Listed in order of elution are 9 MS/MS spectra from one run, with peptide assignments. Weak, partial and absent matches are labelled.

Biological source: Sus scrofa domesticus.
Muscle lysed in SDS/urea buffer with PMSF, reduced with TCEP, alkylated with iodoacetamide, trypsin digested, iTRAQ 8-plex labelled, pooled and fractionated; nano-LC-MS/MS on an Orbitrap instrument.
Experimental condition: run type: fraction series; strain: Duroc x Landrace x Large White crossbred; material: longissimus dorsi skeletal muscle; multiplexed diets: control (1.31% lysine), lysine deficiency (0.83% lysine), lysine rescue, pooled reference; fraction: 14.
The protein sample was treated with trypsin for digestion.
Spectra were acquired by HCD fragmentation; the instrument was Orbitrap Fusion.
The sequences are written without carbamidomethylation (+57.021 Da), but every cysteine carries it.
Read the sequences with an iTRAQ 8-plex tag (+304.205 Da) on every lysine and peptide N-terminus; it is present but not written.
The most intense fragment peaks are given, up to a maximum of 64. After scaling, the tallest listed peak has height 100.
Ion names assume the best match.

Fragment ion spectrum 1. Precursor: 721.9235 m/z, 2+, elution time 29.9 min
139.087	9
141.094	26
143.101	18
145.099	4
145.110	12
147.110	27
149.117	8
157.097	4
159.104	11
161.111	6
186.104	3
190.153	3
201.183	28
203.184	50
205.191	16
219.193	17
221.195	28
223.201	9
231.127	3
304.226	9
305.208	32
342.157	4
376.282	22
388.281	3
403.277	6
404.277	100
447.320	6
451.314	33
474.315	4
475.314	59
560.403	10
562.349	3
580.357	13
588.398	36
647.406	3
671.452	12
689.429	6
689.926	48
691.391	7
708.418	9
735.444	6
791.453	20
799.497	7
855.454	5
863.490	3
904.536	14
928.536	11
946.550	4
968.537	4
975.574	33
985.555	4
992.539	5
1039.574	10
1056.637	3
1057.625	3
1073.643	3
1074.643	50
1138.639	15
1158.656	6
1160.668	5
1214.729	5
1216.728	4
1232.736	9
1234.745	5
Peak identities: {"451.314": "y1 +K", "580.357": "y2 +E", "708.418": "y3 +Q", "855.454": "y4 +M[+15.9949]", "968.537": "y5 +L", "1039.574": "y6 +A", "404.277": "b1 +V", "475.314": "b2 +A", "588.398": "b3 +L", "735.444": "b4 +M[+15.9949]", "863.490": "b5 +Q", "992.539": "b6 +E", "562.349": "y2-18", "691.391": "y3-17", "791.453": "y4-64", "904.536": "y5-64", "975.574": "y6-64", "799.497": "b5-64", "928.536": "b6-64", "376.282": "a1", "447.320": "a2", "560.403": "a3", "689.926": "prec-64^2"}
Top hit: VALM[+15.9949]QEK 99%
Modifications: oxidation on M4
Molecular formula: C49[13C]14H111N15[15N]2O18S
Neutral mass: 1441.832 Da

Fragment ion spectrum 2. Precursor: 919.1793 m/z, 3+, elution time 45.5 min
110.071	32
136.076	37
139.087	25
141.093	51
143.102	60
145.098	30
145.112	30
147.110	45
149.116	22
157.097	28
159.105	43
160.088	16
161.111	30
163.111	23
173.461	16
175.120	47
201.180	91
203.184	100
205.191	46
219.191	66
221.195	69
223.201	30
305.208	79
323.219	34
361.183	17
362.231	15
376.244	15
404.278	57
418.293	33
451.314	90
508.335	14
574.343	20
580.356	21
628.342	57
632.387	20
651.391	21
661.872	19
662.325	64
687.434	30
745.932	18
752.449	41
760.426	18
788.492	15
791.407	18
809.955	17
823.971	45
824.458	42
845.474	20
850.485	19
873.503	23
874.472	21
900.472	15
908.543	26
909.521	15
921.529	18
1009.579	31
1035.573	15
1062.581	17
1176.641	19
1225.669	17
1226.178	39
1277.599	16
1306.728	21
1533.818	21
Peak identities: {"451.314": "y1 +K", "580.356": "y2 +E", "651.391": "y3 +A", "752.449": "y4 +T", "908.543": "y6 +GV", "1009.579": "y7 +T", "745.932": "y12^2", "1062.581": "y18^2", "1176.641": "y20^2 +LD", "404.278": "b1 +V", "632.387": "b3 +LD", "788.492": "b4 +R", "661.872": "b10^2", "824.458": "b13^2 +PVQ[+0.9840]"}
Top hit: VLDRPGPPEGPVQ[+0.9840]VTGVTAEK 55% or VLDRPGPPEGPVQVTGVTAEK isolated at M+1 15%
Neutral mass: 2754.516 Da

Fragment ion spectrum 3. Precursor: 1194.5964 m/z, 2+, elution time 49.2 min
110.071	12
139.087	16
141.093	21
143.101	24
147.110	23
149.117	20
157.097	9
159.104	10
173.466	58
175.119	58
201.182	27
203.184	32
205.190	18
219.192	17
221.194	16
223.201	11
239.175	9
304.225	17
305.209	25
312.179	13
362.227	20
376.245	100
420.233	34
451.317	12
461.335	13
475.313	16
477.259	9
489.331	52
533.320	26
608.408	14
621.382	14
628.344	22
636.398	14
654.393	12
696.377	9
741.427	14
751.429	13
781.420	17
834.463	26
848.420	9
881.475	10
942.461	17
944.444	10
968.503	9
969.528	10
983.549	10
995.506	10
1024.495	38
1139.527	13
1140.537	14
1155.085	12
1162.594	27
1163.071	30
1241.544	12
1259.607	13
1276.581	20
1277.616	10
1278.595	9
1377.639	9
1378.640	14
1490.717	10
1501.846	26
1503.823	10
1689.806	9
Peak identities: {"175.119": "y1 +R", "312.179": "y2 +H", "621.382": "y5 +PIV", "781.420": "y6 +C", "1024.495": "y8 +NE", "1139.527": "y9 +D", "1276.581": "y10 +H", "1377.639": "y11 +T", "1490.717": "y12 +I", "376.245": "b1 +A", "489.331": "b2 +L", "636.398": "b3 +F", "834.463": "b5-64", "461.335": "a2", "608.408": "a3", "1162.594": "prec-64^2", "110.071": "immonium H", "1140.537": "y9+i", "1378.640": "y11+i"}
Top hit: ALFM[+15.9949]DITHDNECPIVHR 90%
Modifications: oxidation on M4
Molecular formula: C96[13C]7H162N29[15N]O31S2
Neutral mass: 2387.178 Da

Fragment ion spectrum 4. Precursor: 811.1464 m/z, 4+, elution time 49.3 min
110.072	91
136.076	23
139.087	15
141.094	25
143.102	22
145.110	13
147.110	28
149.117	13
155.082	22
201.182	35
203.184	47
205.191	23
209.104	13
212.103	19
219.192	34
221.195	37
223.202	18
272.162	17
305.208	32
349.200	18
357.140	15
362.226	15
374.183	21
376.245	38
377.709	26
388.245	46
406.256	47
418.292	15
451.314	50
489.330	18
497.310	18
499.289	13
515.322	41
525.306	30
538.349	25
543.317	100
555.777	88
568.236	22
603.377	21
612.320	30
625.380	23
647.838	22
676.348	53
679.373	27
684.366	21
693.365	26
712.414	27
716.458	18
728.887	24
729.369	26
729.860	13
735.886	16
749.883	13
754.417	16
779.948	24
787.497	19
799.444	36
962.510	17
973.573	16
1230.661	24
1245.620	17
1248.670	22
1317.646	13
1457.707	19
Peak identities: {"451.314": "y1 +K", "538.349": "y2 +S", "625.380": "y3 +S", "712.414": "y4 +S", "799.444": "y5 +S", "962.510": "y6 +Y", "1245.620": "y9 +GPE", "1457.707": "y11 +PD", "406.256": "b1 +T", "543.317": "b2 +H", "272.162": "b2^2", "349.200": "b4^2 +PG", "754.417": "b5 +G", "377.709": "b5^2", "555.777": "b9^2", "612.320": "b10^2 +L", "647.838": "b11^2 +A", "676.348": "b12^2 +G", "749.883": "b13^2 +F", "525.306": "b2-18", "679.373": "b4-18", "515.322": "a2", "155.082": "internal PG", "212.103": "internal PGG", "357.140": "internal PGSD", "110.072": "immonium H", "136.076": "immonium Y"}
Top hit: THPGGPGSDLAGFFHPDGPEYSSSSK isolated at M+2 99%
Modifications: only the fixed ones
Molecular formula: C130[13C]14H211N37[15N]2O46
Neutral mass: 3240.556 Da (M+2 peak)

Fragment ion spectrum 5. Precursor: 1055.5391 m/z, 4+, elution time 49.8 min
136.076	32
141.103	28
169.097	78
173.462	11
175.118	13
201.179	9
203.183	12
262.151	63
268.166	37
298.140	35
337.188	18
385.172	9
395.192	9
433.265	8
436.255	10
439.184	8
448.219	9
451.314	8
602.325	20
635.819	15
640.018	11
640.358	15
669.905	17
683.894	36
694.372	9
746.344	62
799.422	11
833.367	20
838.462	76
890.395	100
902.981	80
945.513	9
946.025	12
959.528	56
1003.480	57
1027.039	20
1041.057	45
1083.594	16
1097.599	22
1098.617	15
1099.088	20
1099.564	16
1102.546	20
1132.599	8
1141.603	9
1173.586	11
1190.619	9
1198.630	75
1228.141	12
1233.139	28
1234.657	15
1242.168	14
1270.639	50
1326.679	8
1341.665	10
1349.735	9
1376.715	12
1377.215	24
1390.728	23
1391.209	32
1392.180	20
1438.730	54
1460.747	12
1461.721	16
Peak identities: {"175.118": "y1 +R", "262.151": "y2 +S", "746.344": "y7", "833.367": "y8 +S", "890.395": "y9 +G", "1003.480": "y10 +L", "1102.546": "y11 +V", "1173.586": "y12 +A", "1270.639": "y13 +P", "635.819": "y13^2", "1341.665": "y14 +A", "1438.730": "y15 +P", "683.894": "b11^2", "838.462": "b14^2 +PPD", "902.981": "b15^2 +E", "602.325": "b15^3", "959.528": "b16^2 +I", "640.018": "b16^3", "1041.057": "b17^2 +Y", "694.372": "b17^3", "1097.599": "b18^2 +L", "1198.630": "b20^2 +SD", "799.422": "b20^3", "1390.728": "b24^2", "1190.619": "b33^3", "1132.599": "b19-17^2", "1233.139": "b21-18^2", "141.103": "internal AP-28", "169.097": "internal AP", "268.166": "internal PAV", "298.140": "internal PAE", "337.188": "internal PAPA", "385.172": "internal SPAE", "395.192": "internal PAEP", "436.255": "internal PAPAV", "439.184": "internal PPDE", "136.076": "immonium Y", "640.358": "b16^3+i"}
Top hit: RGPTRPTAPGAPPDEIYLSDSPAEPAPAVLGSPSQGDSR isolated at M+1 99%
Modifications: only the fixed ones
Molecular formula: C175[13C]7H289N52[15N]O62
Neutral mass: 4218.127 Da (M+1 peak)

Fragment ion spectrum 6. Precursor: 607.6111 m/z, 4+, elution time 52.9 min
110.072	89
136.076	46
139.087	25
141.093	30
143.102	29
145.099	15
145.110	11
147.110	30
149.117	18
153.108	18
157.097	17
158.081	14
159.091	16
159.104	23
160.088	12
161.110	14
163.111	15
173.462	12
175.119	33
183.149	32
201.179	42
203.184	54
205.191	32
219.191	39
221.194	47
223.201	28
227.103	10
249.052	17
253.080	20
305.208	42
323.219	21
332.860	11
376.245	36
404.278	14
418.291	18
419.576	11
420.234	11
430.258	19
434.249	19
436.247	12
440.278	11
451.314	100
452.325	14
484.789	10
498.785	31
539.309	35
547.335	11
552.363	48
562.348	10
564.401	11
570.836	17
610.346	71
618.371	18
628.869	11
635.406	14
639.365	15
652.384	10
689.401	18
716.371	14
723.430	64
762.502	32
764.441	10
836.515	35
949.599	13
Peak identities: {"451.314": "y1 +K", "552.363": "y2 +T", "762.502": "y4 +PI", "570.836": "y8^2", "639.365": "y9^2 +H", "376.245": "b1 +A", "539.309": "b2 +Y", "610.346": "b3 +A", "723.430": "b4 +I", "836.515": "b5 +L", "949.599": "b6 +L", "764.441": "b12^2", "484.789": "y6-18^2", "110.072": "immonium H", "136.076": "immonium Y"}
Top hit: AYAILLVTHGPSHPITK isolated at M+1 99%
Modifications: only the fixed ones
Molecular formula: C99[13C]14H184N28[15N]2O28
Neutral mass: 2426.415 Da (M+1 peak)

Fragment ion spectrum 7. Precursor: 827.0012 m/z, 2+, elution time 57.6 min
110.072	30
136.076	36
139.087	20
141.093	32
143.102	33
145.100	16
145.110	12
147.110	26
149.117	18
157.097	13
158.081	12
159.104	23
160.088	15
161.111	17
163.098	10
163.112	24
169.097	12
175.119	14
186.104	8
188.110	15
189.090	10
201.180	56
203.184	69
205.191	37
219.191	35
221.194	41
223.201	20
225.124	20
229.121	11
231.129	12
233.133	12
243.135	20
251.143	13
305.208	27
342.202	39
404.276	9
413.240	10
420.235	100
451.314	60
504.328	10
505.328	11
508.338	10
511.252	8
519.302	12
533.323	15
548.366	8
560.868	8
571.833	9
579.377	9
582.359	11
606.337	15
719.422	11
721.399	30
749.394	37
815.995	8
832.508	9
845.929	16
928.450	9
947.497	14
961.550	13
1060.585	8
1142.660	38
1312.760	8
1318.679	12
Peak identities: {"451.314": "y1 +K", "508.338": "y2 +G", "579.377": "y3 +A", "420.235": "b1 +D", "519.302": "b2 +V", "606.337": "b3 +S", "719.422": "b4 +I", "832.508": "b5 +L", "961.550": "b6 +E"}
Top hit: DVSILEIAGK 99%
Modifications: only the fixed ones
Molecular formula: C60[13C]14H129N17[15N]2O22
Neutral mass: 1651.988 Da

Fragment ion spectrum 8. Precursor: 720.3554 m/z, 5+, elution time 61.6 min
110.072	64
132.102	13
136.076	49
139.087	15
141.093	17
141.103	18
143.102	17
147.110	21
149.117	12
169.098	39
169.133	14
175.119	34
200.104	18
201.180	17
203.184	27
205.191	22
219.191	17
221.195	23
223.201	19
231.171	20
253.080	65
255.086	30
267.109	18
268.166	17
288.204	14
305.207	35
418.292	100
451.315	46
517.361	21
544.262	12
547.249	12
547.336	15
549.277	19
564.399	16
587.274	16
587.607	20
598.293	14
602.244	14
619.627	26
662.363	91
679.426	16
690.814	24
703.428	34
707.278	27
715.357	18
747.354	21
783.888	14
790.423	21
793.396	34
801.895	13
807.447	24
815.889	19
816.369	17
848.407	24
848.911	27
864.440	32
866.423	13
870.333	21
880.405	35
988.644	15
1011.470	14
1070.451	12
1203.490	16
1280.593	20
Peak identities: {"175.119": "y1 +R", "547.249": "y4 +EQD", "707.278": "y5 +C", "870.333": "y6 +Y", "1070.451": "y8 +SI", "1280.593": "y10 +PL", "418.292": "b1 +L", "517.361": "b2 +V", "703.428": "b4 +EG", "110.072": "immonium H", "136.076": "immonium Y"}
Top hit: LVEGLAQVPQGHCEEHLDPLSIYCEQDR isolated at M+1 85%
Modifications: only the fixed ones
Molecular formula: C147[13C]7H242N43[15N]O51S2
Neutral mass: 3596.741 Da (M+1 peak)

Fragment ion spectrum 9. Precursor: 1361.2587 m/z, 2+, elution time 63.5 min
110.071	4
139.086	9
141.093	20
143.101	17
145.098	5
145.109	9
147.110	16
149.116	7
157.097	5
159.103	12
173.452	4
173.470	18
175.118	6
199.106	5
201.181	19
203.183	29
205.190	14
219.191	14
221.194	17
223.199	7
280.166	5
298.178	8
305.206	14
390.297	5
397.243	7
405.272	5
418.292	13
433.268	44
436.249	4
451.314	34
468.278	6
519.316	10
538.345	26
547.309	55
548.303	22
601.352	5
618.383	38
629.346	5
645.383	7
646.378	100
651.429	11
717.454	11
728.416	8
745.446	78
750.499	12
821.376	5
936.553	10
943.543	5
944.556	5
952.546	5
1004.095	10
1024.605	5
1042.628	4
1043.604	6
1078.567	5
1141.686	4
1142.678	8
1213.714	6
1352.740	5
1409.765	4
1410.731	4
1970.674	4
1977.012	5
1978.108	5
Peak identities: {"451.314": "y1 +K", "538.345": "y2 +S", "651.429": "y3 +L", "750.499": "y4 +V", "936.553": "y6 +AD", "433.268": "b1 +Q", "547.309": "b2 +N", "646.378": "b3 +V", "745.446": "b4 +V", "943.543": "b6 +PT", "1141.686": "b8 +VV", "629.346": "b3-17", "728.416": "b4-17", "1024.605": "b7-18", "405.272": "a1", "519.316": "a2", "618.383": "a3", "717.454": "a4", "157.097": "internal VG", "199.106": "internal PT", "397.243": "internal VVPT", "468.278": "internal PTVVA"}
Top hit: QNVVPTVVAVGSDVDADVLSK isolated at M+1 99%
Modifications: only the fixed ones
Molecular formula: C105[13C]14H202N30[15N]2O39
Neutral mass: 2720.503 Da (M+1 peak)